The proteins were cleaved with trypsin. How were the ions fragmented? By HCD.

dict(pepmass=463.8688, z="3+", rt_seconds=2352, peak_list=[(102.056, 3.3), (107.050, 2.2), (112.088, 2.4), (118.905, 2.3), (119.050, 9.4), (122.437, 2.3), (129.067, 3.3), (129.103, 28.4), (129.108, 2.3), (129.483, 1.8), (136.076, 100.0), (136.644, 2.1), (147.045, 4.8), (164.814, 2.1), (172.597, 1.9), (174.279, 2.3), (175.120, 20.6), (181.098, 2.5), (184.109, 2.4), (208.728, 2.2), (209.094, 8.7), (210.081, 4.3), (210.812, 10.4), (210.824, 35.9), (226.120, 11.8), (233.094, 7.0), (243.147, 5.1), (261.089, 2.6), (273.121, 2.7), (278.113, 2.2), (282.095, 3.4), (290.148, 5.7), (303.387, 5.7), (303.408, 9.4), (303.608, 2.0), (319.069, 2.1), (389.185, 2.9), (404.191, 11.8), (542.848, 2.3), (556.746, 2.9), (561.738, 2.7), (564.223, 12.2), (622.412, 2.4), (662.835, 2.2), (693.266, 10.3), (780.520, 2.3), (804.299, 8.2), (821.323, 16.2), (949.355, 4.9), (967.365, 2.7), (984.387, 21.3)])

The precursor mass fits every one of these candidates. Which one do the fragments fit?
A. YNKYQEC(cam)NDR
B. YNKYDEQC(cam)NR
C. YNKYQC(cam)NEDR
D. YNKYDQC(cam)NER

A
b and y ions matched to peaks: 9 for A, 5 for B, 7 for C and 5 for D.

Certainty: 0.99
Ions assigned: 175.12 is y1 +R, 290.15 is y2 +D, 404.19 is y3 +N, 564.22 is y4 +C(cam), 693.27 is y5 +E, 821.32 is y6 +Q, 984.39 is y7 +Y, 556.75 is y8 2+ +K, 278.11 is b2 +YN, 273.12 is y2-NH3, 804.30 is y6-NH3, 967.37 is y7-NH3, 261.09 is b2-NH3, 389.19 is b3-NH3, 243.15 is int(NK), 102.06 is imm(E), 112.09 is imm(R-NH3), 136.08 is imm(Y)